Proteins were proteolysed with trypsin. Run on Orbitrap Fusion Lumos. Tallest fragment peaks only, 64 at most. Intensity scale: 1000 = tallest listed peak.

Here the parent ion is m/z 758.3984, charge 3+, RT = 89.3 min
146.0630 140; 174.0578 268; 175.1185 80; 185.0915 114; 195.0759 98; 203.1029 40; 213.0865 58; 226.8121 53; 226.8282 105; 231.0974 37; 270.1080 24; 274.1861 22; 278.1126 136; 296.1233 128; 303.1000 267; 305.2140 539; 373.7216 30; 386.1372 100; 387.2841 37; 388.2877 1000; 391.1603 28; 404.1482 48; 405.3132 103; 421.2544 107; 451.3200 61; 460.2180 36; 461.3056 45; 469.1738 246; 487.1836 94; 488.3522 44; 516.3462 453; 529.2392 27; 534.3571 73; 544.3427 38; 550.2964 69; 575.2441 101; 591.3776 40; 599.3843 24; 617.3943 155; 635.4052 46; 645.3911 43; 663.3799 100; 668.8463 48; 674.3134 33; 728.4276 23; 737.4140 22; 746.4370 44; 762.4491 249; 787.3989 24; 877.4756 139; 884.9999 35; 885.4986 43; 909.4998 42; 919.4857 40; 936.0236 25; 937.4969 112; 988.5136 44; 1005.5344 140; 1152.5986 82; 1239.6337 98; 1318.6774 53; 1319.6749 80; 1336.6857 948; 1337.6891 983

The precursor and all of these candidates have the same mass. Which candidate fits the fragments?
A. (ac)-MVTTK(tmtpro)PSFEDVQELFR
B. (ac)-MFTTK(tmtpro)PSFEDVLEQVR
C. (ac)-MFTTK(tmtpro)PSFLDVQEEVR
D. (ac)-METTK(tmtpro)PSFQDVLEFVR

Answer: D, (ac)-METTK(tmtpro)PSFQDVLEFVR. Looking at matched b and y ions, we get 2 for A, 4 for B, 4 for C and 17 for D.

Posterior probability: 0.99
Marked peaks:
1337.6891  y11+i
1336.6857  y11
305.2140  whole tag
174.0578  b1
303.1000  b2
762.4491  y6
617.3943  int. K(tmtpro)PS
1005.5344  y8
146.0630  a1
877.4756  y7
937.4969  b5
421.2544  y3
575.2441  int. PSFQD
663.3799  y5
386.1372  b3-H2O
1239.6337  y10
487.1836  b4-H2O
1152.5986  y9
1319.6749  y11-H2O+i
175.1185  y1
550.2964  y4
1318.6774  y11-H2O
404.1482  b3
668.8463  y11(2+)
635.4052  int. TTK(tmtpro)
988.5136  y8-NH3
885.4986  y12(2+)+i
909.4998  a5
919.4857  b5-H2O
460.2180  int. PSFQ
884.9999  y12(2+)
674.3134  int. PSFQDV
391.1603  int. FQD
599.3843  int. K(tmtpro)PS-H2O
274.1861  y2